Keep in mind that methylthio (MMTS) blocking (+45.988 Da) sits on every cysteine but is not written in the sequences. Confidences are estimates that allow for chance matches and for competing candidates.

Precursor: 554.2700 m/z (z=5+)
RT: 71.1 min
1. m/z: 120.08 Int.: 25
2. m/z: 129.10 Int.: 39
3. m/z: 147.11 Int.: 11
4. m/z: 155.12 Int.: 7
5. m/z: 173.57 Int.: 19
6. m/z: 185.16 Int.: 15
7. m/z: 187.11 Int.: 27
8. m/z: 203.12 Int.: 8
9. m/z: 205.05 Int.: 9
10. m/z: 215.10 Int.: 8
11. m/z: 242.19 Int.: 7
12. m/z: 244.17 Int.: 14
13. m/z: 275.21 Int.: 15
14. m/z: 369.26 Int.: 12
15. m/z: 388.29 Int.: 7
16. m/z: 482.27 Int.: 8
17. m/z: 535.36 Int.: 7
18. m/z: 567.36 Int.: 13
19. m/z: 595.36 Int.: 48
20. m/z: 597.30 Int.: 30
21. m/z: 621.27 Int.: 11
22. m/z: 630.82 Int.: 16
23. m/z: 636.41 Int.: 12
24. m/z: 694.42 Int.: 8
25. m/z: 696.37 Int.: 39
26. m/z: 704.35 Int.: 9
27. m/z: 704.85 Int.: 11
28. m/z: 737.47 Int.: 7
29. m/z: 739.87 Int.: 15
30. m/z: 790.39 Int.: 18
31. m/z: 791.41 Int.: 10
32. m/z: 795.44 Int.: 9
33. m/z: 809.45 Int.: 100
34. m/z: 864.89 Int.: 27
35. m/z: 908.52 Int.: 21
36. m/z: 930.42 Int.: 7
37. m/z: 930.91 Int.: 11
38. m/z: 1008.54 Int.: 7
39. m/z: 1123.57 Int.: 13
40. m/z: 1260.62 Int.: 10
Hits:
1) LVRPEVDVMCTAFHDNEETFLKK (99%)
Modified residues: only the fixed ones; Theoretical neutral mass: 2766.3179 Da; Mass error: -1.6 ppm; Matched intensity: 76%; Bonds covered: 17 of 22; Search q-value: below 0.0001; Organism: Homo sapiens; Order not fixed by the main ion series: L1-R3, P4-E5, N16-E18
Assignments: 147.11 is y1+ | 275.21 is y2+ | 388.29 is y3+ | 535.36 is y4+ | 636.41 is y5+ | 1008.54 is y8+ | 1123.57 is y9+ | 1260.62 is y10+ | 630.82 is y10++ | 704.35 is y11++ | 739.87 is y12++ | 790.39 is y13++ | 864.89 is y14++ | 930.42 is y15++ | 369.26 is b3+ | 595.36 is b5+ | 694.42 is b6+ | 809.45 is b7+ | 908.52 is b8+ | 129.10 is y1-H2O+ | 185.16 is a2+ | 567.36 is a5+ | 187.11 is int VD-CO | 215.10 is int VD | 242.19 is int LK | 482.27 is int VRPE | 120.08 is Imm-F | 704.85 is y11++ isotope | 930.91 is y15++ isotope

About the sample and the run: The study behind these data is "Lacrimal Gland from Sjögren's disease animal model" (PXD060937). The sample analysed here came from Mus musculus. Recorded for this sample: material: lacrimal gland; strain: BALB/c; health: healthy control; time: 38 weeks of age; extract: urea lysate, S-Trap tryptic digest. Cleavage enzyme: trypsin. Recorded with HCD fragmentation (instrument: Orbitrap Fusion ETD).